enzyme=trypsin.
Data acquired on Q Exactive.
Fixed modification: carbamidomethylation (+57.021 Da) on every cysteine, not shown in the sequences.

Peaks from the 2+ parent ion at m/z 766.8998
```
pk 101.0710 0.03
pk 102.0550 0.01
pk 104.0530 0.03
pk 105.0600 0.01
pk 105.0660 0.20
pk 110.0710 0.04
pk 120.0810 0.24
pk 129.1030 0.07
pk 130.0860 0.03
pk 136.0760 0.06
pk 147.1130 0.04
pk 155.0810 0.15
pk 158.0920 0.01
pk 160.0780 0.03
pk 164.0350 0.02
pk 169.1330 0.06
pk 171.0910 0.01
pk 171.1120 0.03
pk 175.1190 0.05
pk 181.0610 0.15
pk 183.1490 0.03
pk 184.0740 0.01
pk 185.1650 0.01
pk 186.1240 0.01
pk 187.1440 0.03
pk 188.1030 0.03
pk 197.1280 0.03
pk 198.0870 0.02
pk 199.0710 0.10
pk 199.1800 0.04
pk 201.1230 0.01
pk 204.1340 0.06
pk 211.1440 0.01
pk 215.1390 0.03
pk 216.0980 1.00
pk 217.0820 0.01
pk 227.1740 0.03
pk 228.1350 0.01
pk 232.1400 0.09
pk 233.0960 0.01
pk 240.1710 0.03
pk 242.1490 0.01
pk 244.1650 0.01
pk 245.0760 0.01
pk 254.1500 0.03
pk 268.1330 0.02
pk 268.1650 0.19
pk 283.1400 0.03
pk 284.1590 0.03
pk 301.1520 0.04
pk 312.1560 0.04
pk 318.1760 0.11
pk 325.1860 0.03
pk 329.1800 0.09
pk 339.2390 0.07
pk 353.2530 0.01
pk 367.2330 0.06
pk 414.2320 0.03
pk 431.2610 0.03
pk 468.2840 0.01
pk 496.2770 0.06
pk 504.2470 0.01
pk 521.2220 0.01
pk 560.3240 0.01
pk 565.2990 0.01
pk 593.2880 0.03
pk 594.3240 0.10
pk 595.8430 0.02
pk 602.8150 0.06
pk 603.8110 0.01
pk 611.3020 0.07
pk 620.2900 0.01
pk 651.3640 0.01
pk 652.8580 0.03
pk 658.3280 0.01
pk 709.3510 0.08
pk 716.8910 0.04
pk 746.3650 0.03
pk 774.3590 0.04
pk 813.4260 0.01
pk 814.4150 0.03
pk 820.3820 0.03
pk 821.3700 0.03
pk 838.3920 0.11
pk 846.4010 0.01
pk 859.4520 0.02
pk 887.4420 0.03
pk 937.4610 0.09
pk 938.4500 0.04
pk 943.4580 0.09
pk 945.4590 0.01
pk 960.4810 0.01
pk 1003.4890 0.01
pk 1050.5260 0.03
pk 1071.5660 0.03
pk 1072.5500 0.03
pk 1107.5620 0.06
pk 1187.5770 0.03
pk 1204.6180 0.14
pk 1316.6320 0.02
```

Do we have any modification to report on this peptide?
No modifications to list.

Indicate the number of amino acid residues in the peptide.
Residue count: 14.

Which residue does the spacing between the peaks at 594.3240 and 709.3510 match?
A difference of 115.0270 is observed; it matches aspartate (D), residue mass 115.0269.

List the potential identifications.
SQLPGLVEDYLNGK (0.99)

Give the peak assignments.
{"b2": 216.10, "int(LPG)": 268.17, "int(PG)": 155.08, "y11": 1204.62, "y3": 318.18, "y7": 838.39, "y5": 594.32, "b2-NH3": 199.07, "b3": 329.18, "y8": 937.46, "y6": 709.35, "int(PGLVED)": 611.30, "y1-H2O": 129.10, "y2": 204.13, "int(PGLVE)": 496.28, "y10": 1107.56, "int(PGLV)": 367.23, "imm. Y": 136.08, "y11++": 602.82, "y3-NH3": 301.15, "b3-NH3": 312.16, "y1": 147.11, "imm. Q": 101.07, "y1-NH3": 130.09, "y4-NH3": 414.23, "a2": 188.10, "y4": 431.26, "int(GL)": 171.11, "int(LP-CO)": 183.15, "y7-NH3": 821.37, "y7-H2O": 820.38, "b2-H2O": 198.09, "int(ED-CO)": 217.08, "int(LN)": 228.14, "int(LP)": 211.14, "int(ED)": 245.08, "int(EDYL)": 521.22, "imm. E": 102.06, "y2-H2O": 186.12, "int(QL)": 242.15}